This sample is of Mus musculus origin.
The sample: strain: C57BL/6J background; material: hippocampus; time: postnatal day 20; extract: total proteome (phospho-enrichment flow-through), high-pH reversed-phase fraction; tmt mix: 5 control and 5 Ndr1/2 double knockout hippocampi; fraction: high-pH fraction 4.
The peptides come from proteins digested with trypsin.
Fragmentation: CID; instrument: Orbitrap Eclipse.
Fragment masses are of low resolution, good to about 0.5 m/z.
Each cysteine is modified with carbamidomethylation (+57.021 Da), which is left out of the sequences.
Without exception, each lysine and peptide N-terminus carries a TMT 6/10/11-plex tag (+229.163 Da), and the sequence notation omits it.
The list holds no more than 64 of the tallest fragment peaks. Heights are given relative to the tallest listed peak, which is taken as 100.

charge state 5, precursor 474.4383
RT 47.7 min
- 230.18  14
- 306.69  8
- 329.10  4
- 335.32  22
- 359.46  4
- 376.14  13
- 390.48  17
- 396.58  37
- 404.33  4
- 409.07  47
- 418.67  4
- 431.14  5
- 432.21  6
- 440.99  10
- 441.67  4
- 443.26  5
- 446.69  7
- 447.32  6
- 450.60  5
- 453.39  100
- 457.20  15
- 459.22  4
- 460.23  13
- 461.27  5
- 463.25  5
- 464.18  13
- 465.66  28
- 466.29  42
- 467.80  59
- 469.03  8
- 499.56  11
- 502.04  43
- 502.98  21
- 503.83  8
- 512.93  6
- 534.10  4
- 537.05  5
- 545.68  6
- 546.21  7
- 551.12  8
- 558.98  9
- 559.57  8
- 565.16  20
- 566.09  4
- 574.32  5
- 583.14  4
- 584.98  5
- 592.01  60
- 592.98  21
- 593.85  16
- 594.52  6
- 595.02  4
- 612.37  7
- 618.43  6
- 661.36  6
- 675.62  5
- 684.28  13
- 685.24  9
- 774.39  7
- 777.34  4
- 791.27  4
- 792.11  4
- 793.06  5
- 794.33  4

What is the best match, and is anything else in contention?
DDGCYRGEPSWFHRK [0.98]

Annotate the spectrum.
335.32 -> y3++, 376.14 -> y1, 396.58 -> y7+++, 409.07 -> y4++, 432.21 -> a2, 460.23 -> b2, 502.04 -> y5++, 592.01 -> b8++, 684.28 -> b10++

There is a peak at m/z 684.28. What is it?
mz=684.28; ion=b10++; description=the first 10 residues (DDGCYRGEPS), charge 2+

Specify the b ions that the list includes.
b2, b8 and b10.

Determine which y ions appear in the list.
y1, y3, y4, y5 and y7.